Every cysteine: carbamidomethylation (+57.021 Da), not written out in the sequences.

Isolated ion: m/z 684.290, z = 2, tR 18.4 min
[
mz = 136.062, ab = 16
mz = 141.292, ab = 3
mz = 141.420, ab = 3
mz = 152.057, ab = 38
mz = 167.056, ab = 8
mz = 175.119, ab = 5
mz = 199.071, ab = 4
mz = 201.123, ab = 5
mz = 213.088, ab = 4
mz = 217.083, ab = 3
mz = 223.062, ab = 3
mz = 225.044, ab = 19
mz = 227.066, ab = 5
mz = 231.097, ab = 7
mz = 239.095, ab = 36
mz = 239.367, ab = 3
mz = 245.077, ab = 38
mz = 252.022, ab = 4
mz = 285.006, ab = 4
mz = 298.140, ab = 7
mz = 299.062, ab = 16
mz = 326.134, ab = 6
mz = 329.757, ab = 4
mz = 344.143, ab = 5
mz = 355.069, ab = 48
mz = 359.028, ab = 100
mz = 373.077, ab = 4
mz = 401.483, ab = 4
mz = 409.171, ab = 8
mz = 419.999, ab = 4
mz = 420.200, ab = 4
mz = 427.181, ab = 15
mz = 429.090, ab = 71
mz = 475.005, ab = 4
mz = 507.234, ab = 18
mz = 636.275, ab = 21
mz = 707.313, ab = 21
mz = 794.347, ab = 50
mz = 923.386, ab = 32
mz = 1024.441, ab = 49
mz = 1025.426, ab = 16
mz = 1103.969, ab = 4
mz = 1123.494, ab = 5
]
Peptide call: EDVTESAESMNR
Estimated probability: 99%
Molecular formula: C52H86N16O25S; Matched intensity: 38%; Bonds covered: 9 of 11; Protein: Myosin-14 (MYH14, Q7Z406); Organism: Homo sapiens; Precursor neutral mass: 1366.565 Da
Assigned peaks:
  175.119 y1
  217.083 a2
  227.066 b2-H2O
  245.077 b2
  326.134 b3-H2O
  344.143 b3
  420.200 y3
  427.181 b4-H2O
  507.234 y4
  636.275 y5
  707.313 y6
  794.347 y7
  923.386 y8
  1024.441 y9
  1123.494 y10

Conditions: The material is from Homo sapiens. The technique used to fragment the peptides was HCD.